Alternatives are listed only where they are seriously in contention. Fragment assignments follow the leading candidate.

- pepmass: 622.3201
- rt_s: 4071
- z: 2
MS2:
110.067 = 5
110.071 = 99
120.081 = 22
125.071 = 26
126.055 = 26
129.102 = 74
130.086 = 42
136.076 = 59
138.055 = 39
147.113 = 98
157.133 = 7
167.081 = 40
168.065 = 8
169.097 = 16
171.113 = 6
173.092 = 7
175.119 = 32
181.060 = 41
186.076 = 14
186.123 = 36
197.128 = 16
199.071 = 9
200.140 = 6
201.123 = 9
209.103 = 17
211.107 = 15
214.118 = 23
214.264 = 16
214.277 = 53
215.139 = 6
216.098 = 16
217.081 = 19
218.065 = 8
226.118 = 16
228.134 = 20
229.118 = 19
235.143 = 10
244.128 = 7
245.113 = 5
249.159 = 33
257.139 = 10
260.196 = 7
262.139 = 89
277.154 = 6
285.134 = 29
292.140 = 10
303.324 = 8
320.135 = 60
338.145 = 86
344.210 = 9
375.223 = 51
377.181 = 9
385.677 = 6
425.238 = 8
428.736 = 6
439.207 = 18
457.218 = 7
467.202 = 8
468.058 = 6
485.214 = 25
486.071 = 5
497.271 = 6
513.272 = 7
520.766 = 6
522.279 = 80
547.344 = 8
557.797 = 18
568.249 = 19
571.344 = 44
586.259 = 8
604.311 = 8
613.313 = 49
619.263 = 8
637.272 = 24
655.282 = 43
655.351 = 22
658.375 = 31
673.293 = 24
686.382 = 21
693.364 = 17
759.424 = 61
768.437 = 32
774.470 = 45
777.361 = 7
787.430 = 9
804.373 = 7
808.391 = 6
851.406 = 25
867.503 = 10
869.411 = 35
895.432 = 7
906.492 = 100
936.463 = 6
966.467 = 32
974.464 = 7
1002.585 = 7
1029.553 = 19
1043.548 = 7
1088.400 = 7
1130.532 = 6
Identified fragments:
y1 +K: 147.113
y2 +D: 262.139
y3 +L: 375.223
y5 +PV: 571.344
y6 +S: 658.375
y7 +T: 759.424
y8 +F: 906.492
y9 +H: 1043.548
y9 2+: 522.279
y10 2+ +A: 557.797
b3 +EAH: 338.145
b4 +F: 485.214
b5 +T: 586.259
b6 +S: 673.293
b7 2+ +P: 385.677
b8 +V: 869.411
y1-H2O: 129.102
y1-NH3: 130.086
y2-H2O: 244.128
y2-NH3: 245.113
y9-H2O 2+: 513.272
b3-H2O: 320.135
b4-H2O: 467.202
b5-H2O: 568.249
b6-H2O: 655.282
b8-H2O: 851.406
a2: 173.092
a4: 457.218
precursor-H2O 2+: 613.313
int(PV): 197.128
int(LD-CO): 201.123
int(AH): 209.103
int(LD): 229.118
int(HF-CO): 257.139
int(HF): 285.134
int(PVLD): 425.238
immonium H: 110.071
immonium F: 120.081
Peptide: EAHFTSPVLDK, 0.99
Molecular formula: C56H86N14O18
Theoretical neutral mass: 1242.6245 Da
Precursor error: +1.0 ppm
Matched intensity: 57%
Bonds covered: 10 of 10
Observed mass: 1242.626 Da
Order taken from the database: none

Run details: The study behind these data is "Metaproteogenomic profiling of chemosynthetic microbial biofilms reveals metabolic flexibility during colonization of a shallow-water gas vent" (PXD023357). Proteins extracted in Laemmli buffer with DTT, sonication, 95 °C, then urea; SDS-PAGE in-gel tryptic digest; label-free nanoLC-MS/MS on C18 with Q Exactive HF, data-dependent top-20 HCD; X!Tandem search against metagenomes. Recorded for this sample: organism: microbial mat metagenome (Epsilon- and Gammaproteobacteria); material: filamentous microbial biofilm; setting: shallow-water marine gas vent, about 3 m depth; extract: total protein, Laemmli buffer and urea, in-gel trypsin digest; method: label-free nanoLC-MS/MS, C18, Q Exactive HF, data-dependent acquisition. Protease for the digest: trypsin.